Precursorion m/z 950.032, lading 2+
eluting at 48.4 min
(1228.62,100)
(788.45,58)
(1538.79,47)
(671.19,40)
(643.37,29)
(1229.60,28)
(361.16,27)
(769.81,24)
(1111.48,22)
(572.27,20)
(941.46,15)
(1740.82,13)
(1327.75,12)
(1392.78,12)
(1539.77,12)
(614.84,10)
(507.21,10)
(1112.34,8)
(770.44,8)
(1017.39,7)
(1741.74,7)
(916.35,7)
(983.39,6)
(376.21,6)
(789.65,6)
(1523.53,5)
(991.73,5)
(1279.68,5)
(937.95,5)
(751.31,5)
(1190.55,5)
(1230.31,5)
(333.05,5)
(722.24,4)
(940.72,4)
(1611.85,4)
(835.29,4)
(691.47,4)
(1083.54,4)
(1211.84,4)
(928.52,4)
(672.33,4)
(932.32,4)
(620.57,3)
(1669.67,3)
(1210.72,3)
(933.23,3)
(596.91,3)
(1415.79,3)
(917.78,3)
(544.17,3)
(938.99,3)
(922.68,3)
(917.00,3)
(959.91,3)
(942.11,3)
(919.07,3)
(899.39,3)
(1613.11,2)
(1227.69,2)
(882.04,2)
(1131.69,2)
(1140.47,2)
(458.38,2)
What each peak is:
ion	m/z
y1 +K(tmt)	376.21
y2 +M	507.21
y4 +AI	691.47
y5 +P	788.45
y6 +Q	916.35
y7 +T	1017.39
y8 +N	1131.69
y9 +P	1228.62
y9++	614.84
y10 +V	1327.75
y12 +PN	1538.79
y12++	769.81
b1 +(tmt)-M	361.16
b3 +PN	572.27
b4 +V	671.19
b7 +PNT	983.39
b8 +Q	1111.48
b10 +PA	1279.68
b11 +I	1392.78
y5-H2O	770.44
y6-NH3	899.39
y9-H2O	1210.72
b5-NH3	751.31
b9-H2O	1190.55
a3	544.17
a4	643.37
a8	1083.54
b4 isotope	672.33
b8 isotope	1112.34
y9 isotope	1229.60
y12 isotope	1539.77
Best hit: (tmt)-MPNVPNTQPAIMK(tmt)
Assignment confidence: confident, 99%
Elemental formula: C78[13C]8H145N19[15N]2O22S2 | Matched intensity: 79% | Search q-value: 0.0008 | Source protein: Secretory carrier-associated membrane protein 1 (SCAMP1, O15126) | Protein positions: 53-65 | Organism: Homo sapiens | Neutral mass: 1898.049 Da | Residues whose order the peaks leave open: P2-N3

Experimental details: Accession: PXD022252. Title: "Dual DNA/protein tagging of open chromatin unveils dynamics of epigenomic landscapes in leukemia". The analysed material came from Homo sapiens. The study introduces iDAPT, a combined transposase/peroxidase method that tags DNA and proteins at accessible chromatin, and uses iDAPT-MS to identify proteins bound to open chromatin. It was applied to human leukemia cell lines, including granulocytic differentiation of acute promyelocytic leukemia cells. Conditions are multiplexed by TMT labelling within each run. The digesting enzyme was trypsin. Recorded with CID fragmentation (instrument: LTQ Orbitrap). MS2 resolution: low (0.5 m/z tolerance).